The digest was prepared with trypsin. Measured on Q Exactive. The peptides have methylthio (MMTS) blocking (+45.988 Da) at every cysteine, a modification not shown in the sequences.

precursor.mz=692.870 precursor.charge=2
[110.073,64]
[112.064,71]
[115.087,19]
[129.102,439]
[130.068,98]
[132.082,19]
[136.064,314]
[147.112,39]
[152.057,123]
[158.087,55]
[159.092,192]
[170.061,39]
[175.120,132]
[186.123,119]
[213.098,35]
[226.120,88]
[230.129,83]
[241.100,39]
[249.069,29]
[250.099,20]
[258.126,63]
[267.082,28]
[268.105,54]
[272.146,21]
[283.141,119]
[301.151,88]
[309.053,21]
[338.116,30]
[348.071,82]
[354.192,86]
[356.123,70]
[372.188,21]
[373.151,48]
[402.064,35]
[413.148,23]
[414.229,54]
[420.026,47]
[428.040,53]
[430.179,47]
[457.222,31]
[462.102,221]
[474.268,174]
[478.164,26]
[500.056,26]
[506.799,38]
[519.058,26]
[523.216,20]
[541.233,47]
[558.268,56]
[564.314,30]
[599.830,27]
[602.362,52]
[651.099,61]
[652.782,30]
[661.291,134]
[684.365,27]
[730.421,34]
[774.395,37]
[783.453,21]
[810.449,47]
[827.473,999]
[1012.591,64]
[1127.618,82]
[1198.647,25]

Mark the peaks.
159.092 W immonium
175.120 y1
186.123 internal-GK
226.120 internal-PQ
230.129 a2
258.126 b2
301.151 internal-DGK
372.188 internal-ADGK
373.151 b3
474.268 y4
506.799 y9++
558.268 b5
564.314 y10++
599.830 y11++
602.362 y5
684.365 parent-NH3++
730.421 y6
810.449 y7-NH3
827.473 y7
1012.591 y9
1127.618 y10
1198.647 y11

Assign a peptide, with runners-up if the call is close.
WADGKPQKPTTR
Confidence in the match: very high, 99%

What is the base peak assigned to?
m/z 827.473 corresponds to y7, i.e. the last 7 residues (PQKPTTR), charge 1+.

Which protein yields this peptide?
ATP synthase subunit epsilon, mitochondrial (M1CIJ0), residues 53 to 64.